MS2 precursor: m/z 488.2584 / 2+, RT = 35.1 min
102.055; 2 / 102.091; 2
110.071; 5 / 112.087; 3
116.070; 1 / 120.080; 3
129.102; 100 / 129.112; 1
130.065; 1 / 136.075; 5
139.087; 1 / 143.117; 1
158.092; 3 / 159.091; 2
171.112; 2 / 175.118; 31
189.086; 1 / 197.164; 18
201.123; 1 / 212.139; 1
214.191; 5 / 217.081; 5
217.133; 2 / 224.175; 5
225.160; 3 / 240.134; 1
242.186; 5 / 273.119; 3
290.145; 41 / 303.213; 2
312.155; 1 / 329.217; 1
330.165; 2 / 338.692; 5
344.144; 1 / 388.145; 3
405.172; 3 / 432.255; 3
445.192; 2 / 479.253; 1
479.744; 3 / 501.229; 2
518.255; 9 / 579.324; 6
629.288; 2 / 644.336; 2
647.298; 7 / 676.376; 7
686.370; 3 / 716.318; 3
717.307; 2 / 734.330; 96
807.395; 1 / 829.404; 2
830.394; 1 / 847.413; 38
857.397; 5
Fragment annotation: 175.118 = y1 +R, 290.145 = y2 +D, 405.172 = y3 +D, 518.255 = y4 +L, 647.298 = y5 +E, 734.330 = y6 +S, 847.413 = y7 +I, 242.186 = b2 +KI, 329.217 = b3 +S, 686.370 = b6 +ELD, 158.092 = y1-NH3, 273.119 = y2-NH3, 388.145 = y3-NH3, 501.229 = y4-NH3, 629.288 = y5-H2O, 716.318 = y6-H2O, 717.307 = y6-NH3, 829.404 = y7-H2O, 830.394 = y7-NH3, 224.175 = b2-H2O, 225.160 = b2-NH3, 214.191 = a2, 479.253 = prec-H2O²⁺, 479.744 = prec-NH3²⁺, 189.086 = internal SE-CO, 201.123 = internal IS, 217.081 = internal SE, 312.155 = internal ISE-H2O, 330.165 = internal ISE, 344.144 = internal LDD, 445.192 = internal SELD, 102.055 = immonium E, 112.087 = immonium R-NH3, 129.112 = immonium R
Proposed sequence: KISELDDR
Posterior probability: 50%
Other candidates: KLSELDDR (50%)
The I/L forms fit the peaks equally well.
Precursor neutral mass: 974.502 Da

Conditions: Species in the dataset: Homo sapiens and Doryteuthis pealeii. Digest: trypsin. Spectra were recorded on Orbitrap Exploris 480 using HCD fragmentation.